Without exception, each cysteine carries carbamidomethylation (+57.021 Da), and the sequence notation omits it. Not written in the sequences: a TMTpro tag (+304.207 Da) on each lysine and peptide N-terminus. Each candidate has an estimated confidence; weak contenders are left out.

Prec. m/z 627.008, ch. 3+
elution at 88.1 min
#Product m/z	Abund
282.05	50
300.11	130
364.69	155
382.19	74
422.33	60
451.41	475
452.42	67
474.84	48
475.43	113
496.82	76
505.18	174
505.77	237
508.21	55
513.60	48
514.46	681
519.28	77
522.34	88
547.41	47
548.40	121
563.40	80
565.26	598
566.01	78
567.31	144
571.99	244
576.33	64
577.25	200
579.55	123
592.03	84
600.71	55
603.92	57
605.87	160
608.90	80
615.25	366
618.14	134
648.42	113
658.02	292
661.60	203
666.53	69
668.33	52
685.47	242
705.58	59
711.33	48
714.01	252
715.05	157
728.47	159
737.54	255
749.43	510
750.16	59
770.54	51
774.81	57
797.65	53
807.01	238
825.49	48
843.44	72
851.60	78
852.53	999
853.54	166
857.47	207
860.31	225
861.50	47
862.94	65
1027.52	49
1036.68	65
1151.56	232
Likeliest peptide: LTFADPSDYNK
Posterior probability: 99%
Other candidates: none close
PTMs: only the fixed ones
Molecular formula: C73[13C]14H133N15[15N]4O26
Theoretical neutral mass: 1878.0020 Da
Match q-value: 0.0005
Protein match: Aconitate hydratase, mitochondrial (Aco2, Q99KI0)
Position in protein: 707-717
Order not shown by the fragments: L1-F3
Fragment ions: 451.41 [y1], 565.26 [y2], 728.47 [y3], 364.69 [y3²⁺], 843.44 [y4], 422.33 [y4²⁺], 1027.52 [y6], 514.46 [y6²⁺], 571.99 [y7²⁺], 666.53 [b3], 737.54 [b4], 852.53 [b5], 475.43 [b6²⁺], 1036.68 [b7], 1151.56 [b8], 576.33 [b8²⁺], 658.02 [b9²⁺], 547.41 [y2-H2O], 548.40 [y2-NH3], 825.49 [y4-H2O], 648.42 [b3-H2O], 567.31 [b8-H2O²⁺], 452.42 [y1+i], 853.54 [b5+i]

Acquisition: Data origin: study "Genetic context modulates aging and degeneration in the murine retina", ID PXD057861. Species of origin: Mus musculus. Sample conditions: material: retina; mixed conditions: nine mouse strains at 4, 12 and 18 months, both sexes, plus pooled carrier channel. Cleaved with trypsin. Acquisition: CID on Orbitrap Eclipse. Fragment tolerance: 0.5 m/z.